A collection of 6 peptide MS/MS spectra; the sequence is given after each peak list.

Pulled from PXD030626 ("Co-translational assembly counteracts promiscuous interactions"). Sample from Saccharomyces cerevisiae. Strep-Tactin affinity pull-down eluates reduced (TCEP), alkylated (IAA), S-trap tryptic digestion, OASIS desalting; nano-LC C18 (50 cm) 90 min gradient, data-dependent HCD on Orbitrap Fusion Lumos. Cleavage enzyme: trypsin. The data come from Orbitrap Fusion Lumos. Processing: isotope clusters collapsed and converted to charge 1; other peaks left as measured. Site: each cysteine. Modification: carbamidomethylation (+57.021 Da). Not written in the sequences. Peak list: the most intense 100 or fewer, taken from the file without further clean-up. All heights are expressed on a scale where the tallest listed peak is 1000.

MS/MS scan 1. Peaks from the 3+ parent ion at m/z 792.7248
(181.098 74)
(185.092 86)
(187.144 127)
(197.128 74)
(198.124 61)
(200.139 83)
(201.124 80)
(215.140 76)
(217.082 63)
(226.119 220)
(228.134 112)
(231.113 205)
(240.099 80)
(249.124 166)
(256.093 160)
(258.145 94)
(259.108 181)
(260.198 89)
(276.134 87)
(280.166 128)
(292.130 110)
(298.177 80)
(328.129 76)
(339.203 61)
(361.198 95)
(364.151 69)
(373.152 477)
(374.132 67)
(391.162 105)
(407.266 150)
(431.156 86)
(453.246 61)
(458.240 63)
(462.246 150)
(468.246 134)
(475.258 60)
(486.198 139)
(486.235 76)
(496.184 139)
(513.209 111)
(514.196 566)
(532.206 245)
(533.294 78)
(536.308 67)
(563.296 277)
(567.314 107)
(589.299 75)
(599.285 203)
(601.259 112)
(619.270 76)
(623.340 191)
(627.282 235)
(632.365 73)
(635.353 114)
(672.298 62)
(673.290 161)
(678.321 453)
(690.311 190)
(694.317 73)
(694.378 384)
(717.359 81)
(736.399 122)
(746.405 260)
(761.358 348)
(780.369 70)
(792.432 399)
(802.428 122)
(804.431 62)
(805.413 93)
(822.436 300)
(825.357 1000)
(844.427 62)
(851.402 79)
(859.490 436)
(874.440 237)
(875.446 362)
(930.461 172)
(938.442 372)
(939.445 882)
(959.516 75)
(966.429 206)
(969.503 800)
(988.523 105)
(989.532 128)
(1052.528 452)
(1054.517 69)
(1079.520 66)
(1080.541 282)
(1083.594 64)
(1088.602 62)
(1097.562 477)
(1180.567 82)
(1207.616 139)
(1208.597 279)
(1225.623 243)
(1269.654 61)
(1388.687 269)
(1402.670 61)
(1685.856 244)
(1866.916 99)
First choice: EFNLDAPSLYQQFQASEFIK isolated at M+1 (0.99)
Matched intensity: 34%
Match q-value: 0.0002
Fragment ions: 249.124 (a2), 259.108 (b2-H2O), 260.198 (y2), 280.166 (internal-PSL-H2O), 298.177 (internal-PSL), 364.151 (internal-SEF), 373.152 (b3-H2O), 374.132 (b3-NH3), 391.162 (b3), 407.266 (y3), 486.235 (b4-H2O), 536.308 (y4), 589.299 (internal-PSLYQ), 601.259 (b5-H2O), 619.270 (b5), 623.340 (y5), 672.298 (b6-H2O), 673.290 (b6-NH3), 690.311 (b6), 694.378 (y6), 717.359 (internal-PSLYQQ), 804.431 (y7-H2O), 805.413 (y7-NH3), 822.436 (y7), 969.503 (y8), 1080.541 (y9-NH3), 1097.562 (y9), 1207.616 (y10-H2O), 1208.597 (y10-NH3), 1225.623 (y10), 1388.687 (y11), 1685.856 (y14)

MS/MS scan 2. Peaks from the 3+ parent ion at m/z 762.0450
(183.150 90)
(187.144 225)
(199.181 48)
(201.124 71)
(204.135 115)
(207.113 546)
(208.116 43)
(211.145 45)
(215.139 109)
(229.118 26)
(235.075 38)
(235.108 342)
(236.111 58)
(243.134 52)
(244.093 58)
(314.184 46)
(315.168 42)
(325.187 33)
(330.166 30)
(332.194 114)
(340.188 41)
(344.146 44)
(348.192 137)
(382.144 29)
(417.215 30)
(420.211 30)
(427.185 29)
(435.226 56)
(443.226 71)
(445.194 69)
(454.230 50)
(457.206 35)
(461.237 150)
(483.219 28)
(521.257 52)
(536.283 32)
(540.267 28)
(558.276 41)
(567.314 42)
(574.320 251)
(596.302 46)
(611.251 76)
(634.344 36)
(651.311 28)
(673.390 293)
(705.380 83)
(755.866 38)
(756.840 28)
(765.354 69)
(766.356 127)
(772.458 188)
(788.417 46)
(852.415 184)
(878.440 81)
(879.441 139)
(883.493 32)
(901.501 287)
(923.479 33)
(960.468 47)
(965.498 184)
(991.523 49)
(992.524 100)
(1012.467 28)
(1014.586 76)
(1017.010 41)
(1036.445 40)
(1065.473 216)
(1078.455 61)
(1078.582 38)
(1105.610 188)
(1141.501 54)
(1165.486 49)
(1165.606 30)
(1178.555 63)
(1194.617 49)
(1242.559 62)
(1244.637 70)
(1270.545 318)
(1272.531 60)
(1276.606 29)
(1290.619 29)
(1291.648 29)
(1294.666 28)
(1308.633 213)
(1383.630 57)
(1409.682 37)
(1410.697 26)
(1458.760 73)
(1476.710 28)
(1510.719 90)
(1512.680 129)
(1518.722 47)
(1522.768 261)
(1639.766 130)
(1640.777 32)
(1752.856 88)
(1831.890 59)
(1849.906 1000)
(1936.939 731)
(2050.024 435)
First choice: SFLSPLETDEEIEVVIEQGK plus a sodium ion in place of a proton (+21.982 Da), site not determined (0.90)
Fragment ions: 183.150 (internal-PL-CO), 201.124 (internal-LS), 204.135 (y2), 207.113 (a2), 208.116 (a2+i), 211.145 (internal-PL), 215.139 (internal-LE-CO), 229.118 (internal-EV), 235.108 (b2), 236.111 (b2+i), 243.134 (internal-LE), 314.184 (y3-H2O), 315.168 (y3-NH3), 332.194 (y3), 340.188 (internal-PLE), 348.192 (b3), 417.215 (b4-H2O), 435.226 (b4), 443.226 (y4-H2O), 461.237 (y4), 574.320 (y5), 673.390 (y6), 755.866 (y13^2), 772.458 (y7), 883.493 (y8-H2O), 901.501 (y8), 960.468 (y17-NH3^2), 1014.586 (y9), 1017.010 (y18-NH3^2), 1165.606 (y10), 1242.559 (a11), 1270.545 (b11), 1383.630 (b12), 1409.682 (y12), 1410.697 (y12+i), 1510.719 (y13), 1512.680 (b13), 1639.766 (y14), 1640.777 (y14+i), 1752.856 (y15), 1831.890 (y16-H2O), 1849.906 (y16), 1936.939 (y17), 2050.024 (y18)

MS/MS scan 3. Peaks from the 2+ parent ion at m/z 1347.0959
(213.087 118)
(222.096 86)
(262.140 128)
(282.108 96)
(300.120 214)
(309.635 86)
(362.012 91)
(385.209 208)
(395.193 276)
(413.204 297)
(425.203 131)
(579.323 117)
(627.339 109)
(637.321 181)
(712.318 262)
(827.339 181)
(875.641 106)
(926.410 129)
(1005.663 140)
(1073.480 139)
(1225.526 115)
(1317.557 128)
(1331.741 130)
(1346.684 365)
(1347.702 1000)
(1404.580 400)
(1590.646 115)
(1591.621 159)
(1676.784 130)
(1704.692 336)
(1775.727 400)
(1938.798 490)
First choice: LEPDSIVYANGESDEFVDASEYKD isolated at M+1 (0.99)
Matched intensity: 56%
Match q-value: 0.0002
Fragment ions: 213.087 (internal-PD), 262.140 (y2), 282.108 (internal-PDS-H2O), 300.120 (internal-PDS), 413.204 (internal-PDSI), 425.203 (y3), 637.321 (b6-H2O), 712.318 (y6), 827.339 (y7), 926.410 (y8), 1073.480 (y9), 1225.526 (y22^2), 1317.557 (y11), 1404.580 (y12), 1590.646 (y14), 1704.692 (y15), 1775.727 (y16), 1938.798 (y17)

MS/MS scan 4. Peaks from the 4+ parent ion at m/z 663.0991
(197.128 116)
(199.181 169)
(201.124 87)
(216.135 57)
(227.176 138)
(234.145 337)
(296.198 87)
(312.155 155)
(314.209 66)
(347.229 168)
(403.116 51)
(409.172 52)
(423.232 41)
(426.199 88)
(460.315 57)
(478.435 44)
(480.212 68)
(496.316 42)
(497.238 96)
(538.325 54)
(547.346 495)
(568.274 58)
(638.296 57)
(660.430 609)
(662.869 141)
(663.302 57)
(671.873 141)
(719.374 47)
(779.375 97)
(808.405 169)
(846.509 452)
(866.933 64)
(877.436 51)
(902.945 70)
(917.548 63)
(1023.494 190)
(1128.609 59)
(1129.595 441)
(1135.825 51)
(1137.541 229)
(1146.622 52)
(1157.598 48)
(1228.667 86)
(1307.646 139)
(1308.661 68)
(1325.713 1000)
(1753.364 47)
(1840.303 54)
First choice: LLESLLDSQNVAPVDNAWISLISK and an aluminium ion in place of three protons (+23.958 Da), position not fixed by the fragments (0.90)
Fragment ions: 197.128 (internal-PV), 199.181 (a2), 201.124 (internal-SL), 216.135 (y2-H2O), 227.176 (b2), 234.145 (y2), 296.198 (internal-SLL-H2O), 312.155 (internal-PVD), 314.209 (internal-SLL), 347.229 (y3), 426.199 (internal-PVDN), 460.315 (y4), 497.238 (internal-PVDNA), 547.346 (y5), 660.430 (y6), 671.873 (y12^2), 808.405 (b7), 846.509 (y7), 917.548 (y8), 1023.494 (b9), 1128.609 (y10-H2O), 1129.595 (y10-NH3), 1137.541 (b10), 1146.622 (y10), 1228.667 (y11-NH3), 1307.646 (b12), 1325.713 (y12-NH3)

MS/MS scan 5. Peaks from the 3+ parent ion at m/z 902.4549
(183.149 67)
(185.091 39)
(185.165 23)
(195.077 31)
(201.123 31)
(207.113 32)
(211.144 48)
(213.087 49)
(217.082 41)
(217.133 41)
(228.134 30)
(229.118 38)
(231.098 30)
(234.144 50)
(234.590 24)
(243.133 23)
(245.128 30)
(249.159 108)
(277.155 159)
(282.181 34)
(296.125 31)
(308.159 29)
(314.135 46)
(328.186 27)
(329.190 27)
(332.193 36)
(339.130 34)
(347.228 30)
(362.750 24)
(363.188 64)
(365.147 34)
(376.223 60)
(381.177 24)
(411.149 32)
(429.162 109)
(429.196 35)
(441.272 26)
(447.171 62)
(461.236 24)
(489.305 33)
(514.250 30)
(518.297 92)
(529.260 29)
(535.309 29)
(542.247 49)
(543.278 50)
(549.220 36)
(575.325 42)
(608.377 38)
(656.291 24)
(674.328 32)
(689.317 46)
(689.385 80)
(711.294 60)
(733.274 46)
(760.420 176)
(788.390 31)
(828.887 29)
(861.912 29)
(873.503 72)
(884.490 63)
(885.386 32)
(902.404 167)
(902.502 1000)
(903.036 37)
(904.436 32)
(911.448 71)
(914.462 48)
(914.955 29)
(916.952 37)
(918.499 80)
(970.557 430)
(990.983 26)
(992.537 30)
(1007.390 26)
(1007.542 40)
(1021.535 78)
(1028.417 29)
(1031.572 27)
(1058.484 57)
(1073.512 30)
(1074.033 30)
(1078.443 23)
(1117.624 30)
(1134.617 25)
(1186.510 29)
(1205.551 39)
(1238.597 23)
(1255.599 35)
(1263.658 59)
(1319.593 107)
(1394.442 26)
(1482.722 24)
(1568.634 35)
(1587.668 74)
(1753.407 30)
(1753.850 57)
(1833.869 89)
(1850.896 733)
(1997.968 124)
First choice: LYVISDNIIQQVNFM[Oxidation]SW[Dioxidation]ASTLSK (0.85); alternatively another sequence or form (0.15)
Matched intensity: 16%
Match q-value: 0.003
Fragment ions: 234.144 (y2), 249.159 (a2), 277.155 (b2), 347.228 (y3), 376.223 (b3), 489.305 (b4), 535.309 (y5), 788.390 (b7-NH3), 828.887 (y14-H2O^2), 911.448 (y8), 918.499 (b8), 1031.572 (b9), 1058.484 (y9), 1205.551 (y10), 1255.599 (y11-CH4SO), 1319.593 (y11), 1482.722 (y13-CH4SO), 1997.968 (y17-NH3)

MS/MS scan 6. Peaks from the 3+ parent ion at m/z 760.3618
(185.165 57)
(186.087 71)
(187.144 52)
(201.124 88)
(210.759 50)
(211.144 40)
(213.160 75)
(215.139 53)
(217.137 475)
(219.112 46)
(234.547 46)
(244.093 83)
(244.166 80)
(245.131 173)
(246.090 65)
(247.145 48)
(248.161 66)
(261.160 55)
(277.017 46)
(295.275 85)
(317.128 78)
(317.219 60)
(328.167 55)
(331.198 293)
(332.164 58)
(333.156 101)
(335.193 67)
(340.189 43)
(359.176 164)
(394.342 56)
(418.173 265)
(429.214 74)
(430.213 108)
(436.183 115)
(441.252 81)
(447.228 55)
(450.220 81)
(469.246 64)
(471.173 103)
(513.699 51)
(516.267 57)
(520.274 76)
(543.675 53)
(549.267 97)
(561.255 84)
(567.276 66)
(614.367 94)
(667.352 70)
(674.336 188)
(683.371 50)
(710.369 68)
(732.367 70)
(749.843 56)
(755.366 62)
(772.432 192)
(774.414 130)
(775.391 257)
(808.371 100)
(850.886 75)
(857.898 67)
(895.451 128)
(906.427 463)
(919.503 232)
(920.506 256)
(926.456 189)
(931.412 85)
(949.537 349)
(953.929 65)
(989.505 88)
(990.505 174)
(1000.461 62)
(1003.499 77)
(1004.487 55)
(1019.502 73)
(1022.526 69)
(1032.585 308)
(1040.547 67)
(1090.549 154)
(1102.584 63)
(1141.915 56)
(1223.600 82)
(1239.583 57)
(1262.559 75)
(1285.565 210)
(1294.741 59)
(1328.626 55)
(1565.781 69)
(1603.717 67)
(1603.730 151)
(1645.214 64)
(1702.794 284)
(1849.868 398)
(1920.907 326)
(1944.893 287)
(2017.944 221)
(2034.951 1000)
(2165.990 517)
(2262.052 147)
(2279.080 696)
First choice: LMNAFVTIQNDVNAFIDSTK + a calcium ion in place of two protons (+37.947 Da) (site open) (0.90)
Fragment ions: 217.137 (a2), 245.131 (b2), 248.161 (y2), 317.128 (internal-MNA), 333.156 (internal-NAF), 335.193 (y3), 359.176 (b3), 430.213 (b4), 447.228 (internal-AFID), 450.220 (y4), 710.369 (y6), 895.451 (y8), 1285.565 (b11), 1603.730 (y14), 1702.794 (y15), 1849.868 (y16), 1920.907 (y17), 1944.893 (b17), 2034.951 (y18), 2165.990 (y19), 2279.080 (parent)